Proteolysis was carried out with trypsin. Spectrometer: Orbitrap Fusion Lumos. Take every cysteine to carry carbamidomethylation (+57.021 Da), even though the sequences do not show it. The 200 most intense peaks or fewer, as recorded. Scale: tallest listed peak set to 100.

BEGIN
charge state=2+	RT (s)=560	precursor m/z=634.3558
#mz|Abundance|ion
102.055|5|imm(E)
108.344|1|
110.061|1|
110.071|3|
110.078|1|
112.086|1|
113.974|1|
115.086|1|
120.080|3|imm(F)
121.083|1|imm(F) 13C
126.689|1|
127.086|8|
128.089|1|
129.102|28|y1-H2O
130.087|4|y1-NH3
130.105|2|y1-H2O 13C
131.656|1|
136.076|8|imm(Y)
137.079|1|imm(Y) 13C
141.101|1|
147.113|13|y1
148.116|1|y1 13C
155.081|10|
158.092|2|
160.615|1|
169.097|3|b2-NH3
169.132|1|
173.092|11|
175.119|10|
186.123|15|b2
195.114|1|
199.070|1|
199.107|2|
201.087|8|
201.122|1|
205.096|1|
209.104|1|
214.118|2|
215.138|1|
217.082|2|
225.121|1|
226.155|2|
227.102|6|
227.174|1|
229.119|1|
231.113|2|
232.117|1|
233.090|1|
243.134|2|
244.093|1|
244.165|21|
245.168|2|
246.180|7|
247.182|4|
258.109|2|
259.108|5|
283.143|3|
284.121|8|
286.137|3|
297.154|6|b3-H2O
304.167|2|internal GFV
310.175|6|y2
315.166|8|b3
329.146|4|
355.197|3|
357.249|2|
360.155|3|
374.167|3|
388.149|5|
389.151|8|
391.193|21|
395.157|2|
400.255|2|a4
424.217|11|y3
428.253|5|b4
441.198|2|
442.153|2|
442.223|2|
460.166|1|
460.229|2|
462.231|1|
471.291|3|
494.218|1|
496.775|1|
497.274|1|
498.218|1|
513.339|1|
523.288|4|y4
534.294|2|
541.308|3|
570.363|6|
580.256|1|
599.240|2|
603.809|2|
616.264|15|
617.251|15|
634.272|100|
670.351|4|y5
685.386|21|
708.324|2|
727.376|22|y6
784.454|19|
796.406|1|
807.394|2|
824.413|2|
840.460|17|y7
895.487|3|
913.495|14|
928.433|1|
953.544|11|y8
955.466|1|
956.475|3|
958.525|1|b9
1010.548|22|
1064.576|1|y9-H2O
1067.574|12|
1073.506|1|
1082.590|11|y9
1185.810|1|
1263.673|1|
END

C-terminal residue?
It is lysine (K).

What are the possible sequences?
{"GKELLGFVNYK": "firm"}